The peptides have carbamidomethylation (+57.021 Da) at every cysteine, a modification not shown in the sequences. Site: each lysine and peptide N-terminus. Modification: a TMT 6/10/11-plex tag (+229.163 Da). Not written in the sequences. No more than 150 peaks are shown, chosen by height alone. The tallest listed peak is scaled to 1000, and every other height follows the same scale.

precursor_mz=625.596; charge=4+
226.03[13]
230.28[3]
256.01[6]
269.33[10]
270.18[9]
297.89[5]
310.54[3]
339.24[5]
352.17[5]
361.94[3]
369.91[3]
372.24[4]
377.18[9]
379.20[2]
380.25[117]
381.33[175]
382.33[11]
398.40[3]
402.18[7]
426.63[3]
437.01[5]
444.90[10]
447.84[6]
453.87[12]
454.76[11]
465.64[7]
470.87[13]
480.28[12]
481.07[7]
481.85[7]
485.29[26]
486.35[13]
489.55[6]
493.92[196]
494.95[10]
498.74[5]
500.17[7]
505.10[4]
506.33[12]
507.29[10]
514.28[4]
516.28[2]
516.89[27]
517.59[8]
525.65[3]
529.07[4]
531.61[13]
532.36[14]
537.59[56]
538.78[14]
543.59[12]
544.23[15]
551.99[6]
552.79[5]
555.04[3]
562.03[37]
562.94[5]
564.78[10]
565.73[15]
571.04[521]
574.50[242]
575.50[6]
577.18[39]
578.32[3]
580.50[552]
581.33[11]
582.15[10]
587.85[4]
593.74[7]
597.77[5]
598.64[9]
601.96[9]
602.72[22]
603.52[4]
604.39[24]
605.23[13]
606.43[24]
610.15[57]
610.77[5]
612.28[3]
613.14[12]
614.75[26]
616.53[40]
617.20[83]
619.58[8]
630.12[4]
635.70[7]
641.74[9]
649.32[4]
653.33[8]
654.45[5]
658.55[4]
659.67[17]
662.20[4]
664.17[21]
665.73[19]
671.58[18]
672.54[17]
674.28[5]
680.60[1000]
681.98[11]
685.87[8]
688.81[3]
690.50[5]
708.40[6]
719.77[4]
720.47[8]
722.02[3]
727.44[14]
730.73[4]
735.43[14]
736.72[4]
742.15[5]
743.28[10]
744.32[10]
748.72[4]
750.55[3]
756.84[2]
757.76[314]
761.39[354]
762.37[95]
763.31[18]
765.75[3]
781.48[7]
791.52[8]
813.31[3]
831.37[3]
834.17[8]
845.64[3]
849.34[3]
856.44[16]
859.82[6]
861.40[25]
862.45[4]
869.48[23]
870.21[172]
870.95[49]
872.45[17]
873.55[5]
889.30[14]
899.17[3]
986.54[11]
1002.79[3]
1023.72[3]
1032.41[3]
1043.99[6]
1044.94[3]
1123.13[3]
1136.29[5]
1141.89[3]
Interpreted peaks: 577.18 y5, 664.17 y6, 761.39 y7, 381.33 y7²⁺, 493.92 y9²⁺, 571.04 y11²⁺, 516.89 b5²⁺, 680.60 b8²⁺, 757.76 b10²⁺, 870.21 b12²⁺, 578.32 y5 13C, 762.37 y7 13C
Top candidate: KVQFAPETPGPQPSAETTR
How sure: 0.99
Mods: only the fixed ones | Formula: C105[13C]8H181N27[15N]2O34 | Calculated mass: 2498.3535 Da | Matched intensity: 56% | Source protein: Beta-arrestin-2 (Arrb2, Q91YI4) | Protein positions: 171-189

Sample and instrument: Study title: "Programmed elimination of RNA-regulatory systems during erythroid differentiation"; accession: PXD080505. The study covers Homo sapiens and Mus musculus. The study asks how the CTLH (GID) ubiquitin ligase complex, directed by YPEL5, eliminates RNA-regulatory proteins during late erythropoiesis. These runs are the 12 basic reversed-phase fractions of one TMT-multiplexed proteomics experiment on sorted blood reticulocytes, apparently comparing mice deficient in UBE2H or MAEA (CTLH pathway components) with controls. Sample conditions: material: sorted blood reticulocytes; method: TMT multiplexed, SPS-MS3 with FAIMS; fraction: BPRP fraction 11. Protease used: trypsin. Fragmented by CID. Fragment tolerance: 0.5 m/z.